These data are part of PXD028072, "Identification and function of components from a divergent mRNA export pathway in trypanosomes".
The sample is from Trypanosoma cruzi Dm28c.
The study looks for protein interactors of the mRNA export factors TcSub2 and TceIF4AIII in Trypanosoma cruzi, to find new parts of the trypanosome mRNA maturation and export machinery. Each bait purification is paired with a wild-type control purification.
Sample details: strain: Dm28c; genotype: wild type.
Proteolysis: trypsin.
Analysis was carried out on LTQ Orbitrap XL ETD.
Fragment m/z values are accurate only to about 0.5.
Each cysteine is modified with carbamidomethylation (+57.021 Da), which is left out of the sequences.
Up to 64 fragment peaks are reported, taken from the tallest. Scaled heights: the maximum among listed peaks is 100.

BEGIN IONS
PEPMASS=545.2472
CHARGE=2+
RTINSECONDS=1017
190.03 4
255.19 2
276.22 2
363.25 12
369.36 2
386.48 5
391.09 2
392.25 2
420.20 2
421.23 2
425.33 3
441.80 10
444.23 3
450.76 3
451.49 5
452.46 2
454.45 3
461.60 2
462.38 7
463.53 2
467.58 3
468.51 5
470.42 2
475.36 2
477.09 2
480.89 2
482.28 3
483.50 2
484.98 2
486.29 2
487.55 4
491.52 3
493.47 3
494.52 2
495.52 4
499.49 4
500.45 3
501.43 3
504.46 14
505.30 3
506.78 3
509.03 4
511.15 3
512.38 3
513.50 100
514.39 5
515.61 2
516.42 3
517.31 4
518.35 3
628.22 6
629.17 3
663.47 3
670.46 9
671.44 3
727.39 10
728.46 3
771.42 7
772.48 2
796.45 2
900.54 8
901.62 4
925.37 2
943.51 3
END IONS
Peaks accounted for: 190.03 b(1)+, 276.22 y(2)+, 363.25 y(3)+, 420.20 b(3)+, 441.80 y(8)-H2O++, 444.23 y(4)-H2O+, 462.38 y(4)+, 463.53 y(4)+ M+1, 516.42 y(5)-NH3+, 628.22 b(5)+, 629.17 b(5)+ M+1, 670.46 y(6)+, 671.44 y(6)+ M+1, 727.39 b(6)+, 728.46 b(6)+ M+1, 771.42 y(7)+, 772.48 y(7)+ M+1, 796.45 b(7)-H2O+, 900.54 y(8)+, 901.62 y(8)+ M+1, 925.37 b(8)-H2O+, 943.51 b(8)+
Leading candidate: [+42.0106]-M[+15.9949]ETHAVSEK
Probability: 99%
PTMs: acetylation on the N-terminus and oxidation on M1
Calculated monoisotopic mass: 1088.4808 Da
Share of listed intensity explained: 32%
Protein match: Large ribosomal subunit protein uL5 (C3747_124g69, A0A2V2V804)
Taxon: Trypanosoma cruzi